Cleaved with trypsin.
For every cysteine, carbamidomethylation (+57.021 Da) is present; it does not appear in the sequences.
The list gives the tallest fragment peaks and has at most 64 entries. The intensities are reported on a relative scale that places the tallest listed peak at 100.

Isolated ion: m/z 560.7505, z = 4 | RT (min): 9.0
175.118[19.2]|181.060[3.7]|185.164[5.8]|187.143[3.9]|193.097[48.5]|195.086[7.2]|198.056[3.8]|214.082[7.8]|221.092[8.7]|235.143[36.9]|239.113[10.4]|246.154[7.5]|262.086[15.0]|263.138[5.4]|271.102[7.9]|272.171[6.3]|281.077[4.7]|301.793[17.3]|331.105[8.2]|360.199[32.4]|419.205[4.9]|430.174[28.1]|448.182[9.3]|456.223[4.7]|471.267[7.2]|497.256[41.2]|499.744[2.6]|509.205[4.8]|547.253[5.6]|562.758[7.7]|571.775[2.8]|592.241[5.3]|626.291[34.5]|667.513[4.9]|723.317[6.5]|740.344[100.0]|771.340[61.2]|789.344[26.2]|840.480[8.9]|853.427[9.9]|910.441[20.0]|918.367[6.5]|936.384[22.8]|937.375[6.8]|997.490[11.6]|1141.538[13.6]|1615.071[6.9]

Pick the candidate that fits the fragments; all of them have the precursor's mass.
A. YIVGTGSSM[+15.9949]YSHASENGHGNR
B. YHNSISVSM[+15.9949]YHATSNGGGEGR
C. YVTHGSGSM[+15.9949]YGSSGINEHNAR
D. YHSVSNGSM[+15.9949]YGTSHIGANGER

Choose C, YVTHGSGSM[+15.9949]YGSSGINEHNAR.

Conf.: confident, 99%
Ions assigned:
| m/z | ion |
|---|---|
| 740.34 | y6+ |
| 771.34 | b8-H2O+ |
| 193.10 | internal YG-CO |
| 497.26 | y4+ |
| 235.14 | a2+ |
| 626.29 | y5+ |
| 360.20 | y3+ |
| 789.34 | b8+ |
| 936.38 | b9+ |
| 910.44 | y8+ |
| 175.12 | y1+ |
| 1141.54 | y11+ |
| 997.49 | y9+ |
| 239.11 | internal TH |
| 853.43 | y7+ |
| 221.09 | internal YG |
| 562.76 | y11-NH3++ |
| 246.15 | y2+ |
| 195.09 | internal HG |
| 723.32 | y6-NH3+ |
| 918.37 | b9-H2O+ |
| 263.14 | b2+ |